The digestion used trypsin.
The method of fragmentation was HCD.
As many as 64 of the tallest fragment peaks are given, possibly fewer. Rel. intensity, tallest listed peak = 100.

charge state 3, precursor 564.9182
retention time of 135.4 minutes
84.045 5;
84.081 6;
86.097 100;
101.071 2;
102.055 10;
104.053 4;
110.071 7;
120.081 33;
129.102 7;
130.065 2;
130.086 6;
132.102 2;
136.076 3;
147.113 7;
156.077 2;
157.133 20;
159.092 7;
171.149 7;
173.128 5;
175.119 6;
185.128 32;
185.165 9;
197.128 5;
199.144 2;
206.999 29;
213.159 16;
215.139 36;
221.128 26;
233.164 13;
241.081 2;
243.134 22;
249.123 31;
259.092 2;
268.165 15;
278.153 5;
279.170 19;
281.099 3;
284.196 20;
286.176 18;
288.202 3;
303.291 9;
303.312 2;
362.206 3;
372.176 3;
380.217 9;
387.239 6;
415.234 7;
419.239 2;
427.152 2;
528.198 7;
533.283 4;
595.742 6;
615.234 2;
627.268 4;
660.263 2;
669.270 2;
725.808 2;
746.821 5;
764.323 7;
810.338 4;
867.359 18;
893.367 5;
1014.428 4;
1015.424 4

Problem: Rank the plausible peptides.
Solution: IELEEWEHVTC[+45.9877]MK, probability 99%

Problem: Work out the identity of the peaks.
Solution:
y1: 147.113
y2: 278.153
y3: 427.152
y4: 528.198
y5: 627.268
y6: 764.323
y7: 893.367
y10^2+: 669.270
y11^2+: 725.808
b2: 243.134
y1-H2O: 129.102
y1-NH3: 130.086
y9-H2O^2+: 595.742
y10-H2O^2+: 660.263
a2: 215.139
int. ELE: 372.176
immonium E-H2O: 84.045
immonium K-NH3: 84.081
immonium L/I: 86.097
immonium E: 102.055
immonium M: 104.053
immonium H: 110.071
immonium W: 159.092